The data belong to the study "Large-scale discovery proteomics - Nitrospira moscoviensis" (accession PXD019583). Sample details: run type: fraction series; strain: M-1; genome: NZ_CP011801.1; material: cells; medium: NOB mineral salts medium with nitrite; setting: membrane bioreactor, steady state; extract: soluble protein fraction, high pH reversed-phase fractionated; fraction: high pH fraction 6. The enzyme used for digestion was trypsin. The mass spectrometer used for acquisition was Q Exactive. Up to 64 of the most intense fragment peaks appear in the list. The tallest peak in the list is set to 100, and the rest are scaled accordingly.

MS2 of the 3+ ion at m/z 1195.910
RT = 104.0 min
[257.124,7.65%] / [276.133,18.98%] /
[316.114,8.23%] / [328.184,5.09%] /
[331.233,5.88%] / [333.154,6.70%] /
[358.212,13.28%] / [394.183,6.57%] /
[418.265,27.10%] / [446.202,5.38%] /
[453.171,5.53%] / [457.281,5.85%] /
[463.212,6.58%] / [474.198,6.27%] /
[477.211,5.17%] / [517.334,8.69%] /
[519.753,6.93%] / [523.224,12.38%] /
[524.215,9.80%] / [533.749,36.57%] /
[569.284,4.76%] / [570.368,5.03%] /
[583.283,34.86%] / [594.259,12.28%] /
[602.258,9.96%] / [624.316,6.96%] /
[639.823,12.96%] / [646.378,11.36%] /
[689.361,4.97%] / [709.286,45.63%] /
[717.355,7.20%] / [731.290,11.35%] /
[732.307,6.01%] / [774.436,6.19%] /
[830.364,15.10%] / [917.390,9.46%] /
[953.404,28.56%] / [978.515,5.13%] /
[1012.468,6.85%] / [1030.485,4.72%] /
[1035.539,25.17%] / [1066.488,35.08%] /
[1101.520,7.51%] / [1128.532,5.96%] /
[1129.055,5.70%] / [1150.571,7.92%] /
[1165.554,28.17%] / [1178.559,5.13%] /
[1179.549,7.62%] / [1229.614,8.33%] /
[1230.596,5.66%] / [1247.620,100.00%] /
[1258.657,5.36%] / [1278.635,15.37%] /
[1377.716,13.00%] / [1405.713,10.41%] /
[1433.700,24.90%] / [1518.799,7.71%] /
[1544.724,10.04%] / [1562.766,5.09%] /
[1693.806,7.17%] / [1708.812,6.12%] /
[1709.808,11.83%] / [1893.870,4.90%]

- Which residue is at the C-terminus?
  K, that is, lysine.

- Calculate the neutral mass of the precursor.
  3584.708 Da, i.e. (m/z − 1.00728) × 3.

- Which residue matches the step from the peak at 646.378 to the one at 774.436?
  The difference is 128.058, which corresponds to glutamine (Q), residue mass 128.059.

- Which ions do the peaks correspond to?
  257.124 b3, 276.133 internal QF, 316.114 internal EAD, 328.184 internal LVD, 331.233 y3, 333.154 internal GQF, 358.212 internal PFI, 394.183 b4, 418.265 y4, 453.171 internal HEAD, 457.281 internal PFIV, 474.198 internal PDGGF, 477.211 b9(2+), 517.334 y5, 523.224 b5, 533.749 b10(2+), 583.283 b11(2+), 594.259 b6, 602.258 internal PDGGFQ, 624.316 y12(2+), 639.823 b12(2+), 646.378 y6, 689.361 b13(2+), 709.286 b7, 717.355 y13(2+), 774.436 y7, 953.404 b9, 978.515 y9, 1035.539 y10, 1066.488 b10, 1150.571 y11, 1165.554 b11, 1229.614 y12-H2O, 1230.596 y12-NH3, 1247.620 y12, 1278.635 b12, 1377.716 b13, 1433.700 y13, 1544.724 y14-NH3, 1708.812 y15, 1709.808 y15 13C

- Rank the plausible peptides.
  GQAHEADPFIVLVDEAGQFQWPDGGFQEVSLAK 99%

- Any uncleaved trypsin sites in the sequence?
  Zero.

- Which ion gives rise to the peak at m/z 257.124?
  m/z 257.124 corresponds to b3, i.e. the first 3 residues (GQA), charge 1+.

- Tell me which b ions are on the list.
  b3, b4, b5, b6, b7, b9, b10, b11, b12 and b13.